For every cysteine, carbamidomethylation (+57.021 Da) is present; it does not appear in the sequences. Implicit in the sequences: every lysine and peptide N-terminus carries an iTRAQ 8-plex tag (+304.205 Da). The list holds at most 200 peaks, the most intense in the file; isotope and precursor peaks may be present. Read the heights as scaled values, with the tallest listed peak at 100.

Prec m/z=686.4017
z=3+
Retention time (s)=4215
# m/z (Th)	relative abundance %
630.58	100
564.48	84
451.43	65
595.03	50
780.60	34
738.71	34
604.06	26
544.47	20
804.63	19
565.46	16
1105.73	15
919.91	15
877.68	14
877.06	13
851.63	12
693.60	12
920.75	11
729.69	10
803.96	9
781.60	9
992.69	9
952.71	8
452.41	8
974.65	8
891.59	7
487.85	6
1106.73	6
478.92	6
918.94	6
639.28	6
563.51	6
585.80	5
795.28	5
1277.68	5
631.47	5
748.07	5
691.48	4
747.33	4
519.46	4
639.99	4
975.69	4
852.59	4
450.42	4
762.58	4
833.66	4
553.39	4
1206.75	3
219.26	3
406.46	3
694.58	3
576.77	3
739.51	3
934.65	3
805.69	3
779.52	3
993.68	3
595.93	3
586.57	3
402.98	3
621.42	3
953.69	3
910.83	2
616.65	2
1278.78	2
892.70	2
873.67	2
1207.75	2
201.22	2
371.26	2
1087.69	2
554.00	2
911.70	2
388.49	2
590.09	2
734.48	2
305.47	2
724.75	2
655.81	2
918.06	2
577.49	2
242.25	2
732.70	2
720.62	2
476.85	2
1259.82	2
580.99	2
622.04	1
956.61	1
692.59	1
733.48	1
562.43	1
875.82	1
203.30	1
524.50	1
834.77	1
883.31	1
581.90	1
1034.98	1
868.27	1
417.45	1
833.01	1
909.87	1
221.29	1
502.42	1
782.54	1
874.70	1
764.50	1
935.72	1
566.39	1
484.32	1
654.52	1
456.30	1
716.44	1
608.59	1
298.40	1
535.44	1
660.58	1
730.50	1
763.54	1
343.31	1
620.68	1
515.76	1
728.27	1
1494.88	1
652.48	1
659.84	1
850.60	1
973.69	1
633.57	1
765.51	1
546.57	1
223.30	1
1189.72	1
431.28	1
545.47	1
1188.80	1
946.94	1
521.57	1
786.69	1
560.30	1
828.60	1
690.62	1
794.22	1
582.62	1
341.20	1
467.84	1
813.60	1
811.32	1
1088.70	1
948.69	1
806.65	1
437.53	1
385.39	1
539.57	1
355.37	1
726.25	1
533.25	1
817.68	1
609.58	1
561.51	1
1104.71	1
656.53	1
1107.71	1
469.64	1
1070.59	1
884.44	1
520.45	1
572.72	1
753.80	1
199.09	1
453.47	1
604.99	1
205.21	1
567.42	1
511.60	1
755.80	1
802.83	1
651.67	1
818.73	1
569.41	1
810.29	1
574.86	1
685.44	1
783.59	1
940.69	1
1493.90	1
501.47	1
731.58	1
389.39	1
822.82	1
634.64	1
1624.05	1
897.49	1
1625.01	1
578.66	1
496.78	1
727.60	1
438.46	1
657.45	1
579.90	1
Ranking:
#1 TIGDLSTLTASEIK (99%)
Monoisotopic mass: 2056.1877 Da | Error: -2.2 ppm | Cleavages seen: 12 of 13 | Observed mass: 2056.183 Da | Residues whose order the peaks leave open: G3-D4
Annotation:
b1	406.46
y1	451.43
y1 isotope	452.41
b7-H2O(2+)	487.85
b2	519.46
b2 isotope	520.45
b8-H2O(2+)	544.47
b8(2+)	553.39
y2	564.48
y2 isotope	565.46
b9-H2O(2+)	595.03
b9(2+)	604.06
b10-H2O(2+)	630.58
b4	691.48
b4 isotope	692.59
y3	693.60
y3 isotope	694.58
b12-H2O(2+)	738.71
y4-H2O	762.58
y4-H2O isotope	763.54
y4	780.60
y4 isotope	781.60
b13(2+)	803.96
b5	804.63
b5 isotope	805.69
y5-H2O	833.66
y5-H2O isotope	834.77
y5	851.63
y5 isotope	852.59
b6-H2O	873.67
b6-H2O isotope	874.70
b6	891.59
b6 isotope	892.70
y6-H2O	934.65
y6-H2O isotope	935.72
y6	952.71
y6 isotope	953.69
b7-H2O	974.65
b7-H2O isotope	975.69
b7	992.69
b7 isotope	993.68
b8-H2O	1087.69
b8-H2O isotope	1088.70
b8	1105.73
b8 isotope	1106.73
b9	1206.75
b9 isotope	1207.75

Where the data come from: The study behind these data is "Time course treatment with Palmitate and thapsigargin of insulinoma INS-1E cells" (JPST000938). The sample analysed here came from Rattus rattus. Experimental condition: material: INS-1E insulinoma cells; strain: INS-1E. Peptides were generated by digestion with trypsin. Data were collected with CID fragmentation on LTQ Orbitrap Velos. Fragment masses are of low resolution, good to about 0.5 m/z.